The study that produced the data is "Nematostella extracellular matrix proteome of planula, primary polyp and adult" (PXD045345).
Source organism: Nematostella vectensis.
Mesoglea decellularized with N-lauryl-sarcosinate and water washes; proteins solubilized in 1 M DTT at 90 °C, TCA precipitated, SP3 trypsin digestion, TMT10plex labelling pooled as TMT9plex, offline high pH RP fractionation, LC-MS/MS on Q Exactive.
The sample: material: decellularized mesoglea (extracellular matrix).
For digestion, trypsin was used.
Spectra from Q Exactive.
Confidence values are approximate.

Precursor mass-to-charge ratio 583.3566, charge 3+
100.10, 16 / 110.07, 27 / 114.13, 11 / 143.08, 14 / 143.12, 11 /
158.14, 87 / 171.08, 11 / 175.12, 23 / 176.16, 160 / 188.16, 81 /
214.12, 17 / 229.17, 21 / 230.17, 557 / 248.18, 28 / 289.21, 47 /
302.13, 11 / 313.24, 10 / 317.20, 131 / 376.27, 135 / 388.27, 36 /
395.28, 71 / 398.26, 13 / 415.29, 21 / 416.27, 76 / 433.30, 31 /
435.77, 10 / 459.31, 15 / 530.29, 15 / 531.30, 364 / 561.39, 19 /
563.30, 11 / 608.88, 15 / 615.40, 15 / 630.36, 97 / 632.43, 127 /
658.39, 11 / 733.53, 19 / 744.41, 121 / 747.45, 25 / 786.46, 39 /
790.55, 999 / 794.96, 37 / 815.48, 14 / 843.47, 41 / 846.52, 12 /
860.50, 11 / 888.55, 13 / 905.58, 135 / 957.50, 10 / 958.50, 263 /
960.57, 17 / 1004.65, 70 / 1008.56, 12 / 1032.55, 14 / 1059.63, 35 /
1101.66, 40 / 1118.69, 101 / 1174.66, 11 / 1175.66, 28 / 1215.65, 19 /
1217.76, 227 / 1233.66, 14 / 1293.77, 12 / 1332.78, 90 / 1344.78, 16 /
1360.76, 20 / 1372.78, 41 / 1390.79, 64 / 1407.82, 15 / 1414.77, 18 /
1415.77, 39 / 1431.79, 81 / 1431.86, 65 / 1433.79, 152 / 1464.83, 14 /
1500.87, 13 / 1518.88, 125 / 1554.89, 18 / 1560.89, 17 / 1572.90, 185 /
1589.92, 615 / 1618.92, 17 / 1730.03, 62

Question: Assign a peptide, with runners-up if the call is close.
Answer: [TMT6plex]-SVDVNVDGK[TMT6plex]K[TMT6plex]
Assignment confidence: 99%

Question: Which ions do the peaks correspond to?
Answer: internal VN (214.12), tag ion (230.17), a1 (289.21), b1 (317.20), y1 (376.27), a2 (388.27), b2-H2O (398.26), internal GK[TMT6plex] (415.29), b2 (416.27), b3 (531.30), b4 (630.36), y8-NH3^2 (658.39), y2 (733.53), b5 (744.41), y3 (790.55), a6 (815.48), b6 (843.47), y4-NH3 (888.55), y4 (905.58), b7 (958.50), y5 (1004.65), y6-NH3 (1101.66), y6 (1118.69), y7 (1217.76), y8 (1332.78), a9 (1344.78), b9 (1372.78), y9 (1431.86)

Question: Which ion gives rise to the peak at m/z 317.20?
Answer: m/z 317.20 is b1: the first residue (S), charge 1+.